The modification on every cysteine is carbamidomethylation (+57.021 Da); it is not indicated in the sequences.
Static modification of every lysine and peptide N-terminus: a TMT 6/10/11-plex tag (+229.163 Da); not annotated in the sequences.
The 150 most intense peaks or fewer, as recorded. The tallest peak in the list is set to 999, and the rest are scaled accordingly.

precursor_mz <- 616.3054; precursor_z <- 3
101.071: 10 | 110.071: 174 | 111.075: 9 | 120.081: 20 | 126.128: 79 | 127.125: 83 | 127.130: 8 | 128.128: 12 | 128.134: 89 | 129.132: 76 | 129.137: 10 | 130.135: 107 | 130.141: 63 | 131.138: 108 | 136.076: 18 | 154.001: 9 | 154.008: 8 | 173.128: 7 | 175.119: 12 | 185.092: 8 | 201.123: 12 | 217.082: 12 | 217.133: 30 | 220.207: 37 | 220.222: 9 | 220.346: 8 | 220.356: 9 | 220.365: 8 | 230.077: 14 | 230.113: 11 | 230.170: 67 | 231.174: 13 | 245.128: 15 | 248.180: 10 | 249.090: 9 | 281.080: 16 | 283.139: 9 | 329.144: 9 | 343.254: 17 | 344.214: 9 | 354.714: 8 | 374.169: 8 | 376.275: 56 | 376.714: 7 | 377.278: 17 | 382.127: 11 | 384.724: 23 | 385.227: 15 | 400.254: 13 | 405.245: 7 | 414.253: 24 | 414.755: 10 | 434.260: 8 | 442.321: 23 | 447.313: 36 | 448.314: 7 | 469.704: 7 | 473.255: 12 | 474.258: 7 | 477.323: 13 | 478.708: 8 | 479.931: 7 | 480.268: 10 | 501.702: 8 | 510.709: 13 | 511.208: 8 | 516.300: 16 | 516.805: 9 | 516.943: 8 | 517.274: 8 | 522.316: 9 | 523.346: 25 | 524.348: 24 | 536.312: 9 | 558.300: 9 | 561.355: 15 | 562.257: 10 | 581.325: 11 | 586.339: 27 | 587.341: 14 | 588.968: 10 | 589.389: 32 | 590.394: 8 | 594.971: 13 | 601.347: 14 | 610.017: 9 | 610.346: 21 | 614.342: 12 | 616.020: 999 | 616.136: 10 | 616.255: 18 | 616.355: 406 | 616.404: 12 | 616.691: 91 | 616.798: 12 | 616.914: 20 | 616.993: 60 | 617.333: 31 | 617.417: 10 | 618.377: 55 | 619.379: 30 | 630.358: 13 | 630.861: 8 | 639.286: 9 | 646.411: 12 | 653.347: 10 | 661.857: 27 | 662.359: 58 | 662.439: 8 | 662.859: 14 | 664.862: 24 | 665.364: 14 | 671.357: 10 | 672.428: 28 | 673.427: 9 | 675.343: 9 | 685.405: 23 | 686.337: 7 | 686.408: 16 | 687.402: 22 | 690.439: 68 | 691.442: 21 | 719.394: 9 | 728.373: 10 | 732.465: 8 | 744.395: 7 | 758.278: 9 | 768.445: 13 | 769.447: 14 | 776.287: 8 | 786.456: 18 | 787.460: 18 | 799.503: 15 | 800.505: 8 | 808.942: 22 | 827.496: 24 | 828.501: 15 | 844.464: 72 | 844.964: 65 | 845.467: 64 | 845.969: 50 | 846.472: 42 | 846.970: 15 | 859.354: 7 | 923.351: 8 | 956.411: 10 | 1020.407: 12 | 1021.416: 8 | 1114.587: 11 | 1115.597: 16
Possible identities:
- LVFTHPFEAGHTM[Oxidation]D - 0.99
Modified residues: oxidation on M13 | Formula: C81[13C]4H124N19[15N]O24S | Precursor mass error: +1.1 ppm | Bond coverage: 10 of 13 | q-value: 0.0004 | Termini: one end was not made by the enzyme | Residues whose order the peaks leave open: E8-G10, M13-D14
Peaks accounted for: y2 +M[Oxidation]D at 281.080, y3 +T at 382.127, y7 at 776.287, y8 +F at 923.351, y9 +P at 1020.407, y9^2 at 510.709, b1 +L at 343.254, b2 +V at 442.321, b3 +F at 589.389, b4 +T at 690.439, b5 +H at 827.496, b5^2 at 414.253, b7^2 +PF at 536.312, b10^2 +EAG at 664.862, y2-CH4SO at 217.082, y7-H2O at 758.278, y8-CH4SO at 859.354, y9-CH4SO at 956.411, y9-CH4SO^2 at 478.708, y9-H2O^2 at 501.702, b4-H2O at 672.428, b5-H2O^2 at 405.245, a4 at 662.439, a5 at 799.503, prec-CH4SO^3 at 594.971, int(PFE) at 374.169, int(PFEAGH) at 639.286, H immonium at 110.071, F immonium at 120.081, tag ion at 230.170, tag reporter at 126.128, tag reporter at 127.125, tag reporter at 127.130, tag reporter at 128.128, tag reporter at 128.134, tag reporter at 129.132, tag reporter at 129.137, tag reporter at 130.135, tag reporter at 130.141, tag reporter at 131.138, H immonium isotope at 111.075, tag ion isotope at 231.174, b5^2 isotope at 414.755, y9^2 isotope at 511.208, b3 isotope at 590.394, b10^2 isotope at 665.364, b4-H2O isotope at 673.427, b4 isotope at 691.442, a5 isotope at 800.505, b5 isotope at 828.501, y9 isotope at 1021.416

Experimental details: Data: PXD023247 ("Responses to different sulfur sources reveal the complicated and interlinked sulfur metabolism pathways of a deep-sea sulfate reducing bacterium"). Source organism: Oceanidesulfovibrio marinus. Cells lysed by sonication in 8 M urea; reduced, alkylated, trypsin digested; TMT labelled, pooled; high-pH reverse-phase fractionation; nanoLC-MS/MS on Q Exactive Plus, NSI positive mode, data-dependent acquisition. Sample details: run type: fraction series; strain: CS1; material: cells. Enzyme: trypsin. Data were collected with HCD fragmentation on Q Exactive Plus.